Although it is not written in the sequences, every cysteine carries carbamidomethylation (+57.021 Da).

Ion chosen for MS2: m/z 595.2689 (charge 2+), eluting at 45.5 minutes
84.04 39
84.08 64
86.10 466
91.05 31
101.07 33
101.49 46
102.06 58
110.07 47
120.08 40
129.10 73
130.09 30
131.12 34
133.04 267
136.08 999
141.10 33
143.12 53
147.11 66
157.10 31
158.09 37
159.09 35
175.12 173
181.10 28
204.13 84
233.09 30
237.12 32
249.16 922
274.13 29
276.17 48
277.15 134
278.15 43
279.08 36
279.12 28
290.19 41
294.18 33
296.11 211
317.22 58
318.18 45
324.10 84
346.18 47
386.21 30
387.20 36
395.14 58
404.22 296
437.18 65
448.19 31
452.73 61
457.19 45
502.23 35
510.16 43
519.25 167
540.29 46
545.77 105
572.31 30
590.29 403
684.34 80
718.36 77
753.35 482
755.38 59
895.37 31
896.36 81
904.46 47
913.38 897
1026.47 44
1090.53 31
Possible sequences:
  YICYADQTR [99%]
Elemental formula: C51H76N14O17S; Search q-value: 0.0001; Neutral mass: 1188.523 Da; Residues the ladder does not order: none
What each peak is:
m/z 136.08: imm. Y
m/z 249.16: a2+
m/z 913.38: y7+
m/z 753.35: y6+
m/z 86.10: imm. L/I
m/z 590.29: y5+
m/z 404.22: y3+
m/z 133.04: imm. C(cam)
m/z 296.11: int(CY-CO)
m/z 175.12: y1+
m/z 519.25: y4+
m/z 277.15: b2+
m/z 324.10: int(CY)
m/z 896.36: b7-H2O+
m/z 437.18: b3+
m/z 395.14: int(CYA)
m/z 276.17: y2+
m/z 457.19: y7++
m/z 1026.47: y8+
m/z 510.16: int(CYAD)
m/z 84.04: imm. Q-NH3
m/z 158.09: y1-NH3+
m/z 387.20: y3-NH3+
m/z 502.23: y4-NH3+
m/z 101.07: imm. Q
m/z 895.37: y7-H2O+
m/z 448.19: y7-H2O++
m/z 386.21: y3-H2O+

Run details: In terms of species, the sample is from Mus musculus. Conditions of this sample: genotype: wild type. Protease for the digest: trypsin. Spectra from Q Exactive Plus, fragmentation method HCD.